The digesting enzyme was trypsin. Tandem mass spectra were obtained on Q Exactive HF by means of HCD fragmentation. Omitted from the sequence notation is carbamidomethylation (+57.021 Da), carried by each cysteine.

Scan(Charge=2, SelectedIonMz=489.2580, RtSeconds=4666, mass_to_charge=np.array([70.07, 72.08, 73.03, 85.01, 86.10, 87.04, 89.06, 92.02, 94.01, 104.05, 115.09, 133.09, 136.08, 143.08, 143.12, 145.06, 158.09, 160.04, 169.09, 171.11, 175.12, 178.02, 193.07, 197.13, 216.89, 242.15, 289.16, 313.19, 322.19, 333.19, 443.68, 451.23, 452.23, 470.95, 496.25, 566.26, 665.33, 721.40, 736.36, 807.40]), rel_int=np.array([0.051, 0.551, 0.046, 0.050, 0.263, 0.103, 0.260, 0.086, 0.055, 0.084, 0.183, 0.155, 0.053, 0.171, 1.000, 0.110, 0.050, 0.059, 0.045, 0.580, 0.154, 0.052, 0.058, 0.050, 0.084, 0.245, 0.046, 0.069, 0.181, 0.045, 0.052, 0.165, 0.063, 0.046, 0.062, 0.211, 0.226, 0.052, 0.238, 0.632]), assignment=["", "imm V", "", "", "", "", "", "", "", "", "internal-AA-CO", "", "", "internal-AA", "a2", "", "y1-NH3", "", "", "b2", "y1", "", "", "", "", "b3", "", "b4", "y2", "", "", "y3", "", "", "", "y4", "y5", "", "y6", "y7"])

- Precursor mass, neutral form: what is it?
  From (m/z − 1.00728) × 2 we get 976.501 Da.

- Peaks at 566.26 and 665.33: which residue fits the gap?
  Subtraction gives 99.07, which matches the residue mass of valine (V) (99.07).

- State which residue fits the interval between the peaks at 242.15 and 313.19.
  The distance between the peaks is 71.04, which fits the residue mass of alanine (A), 71.04.

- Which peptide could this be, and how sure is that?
  AVAAVDEFR, very high, 99%

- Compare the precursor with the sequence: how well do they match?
  Calculated m/z: 489.2562; error: +3.7 ppm.

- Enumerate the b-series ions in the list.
  b2, b3 and b4.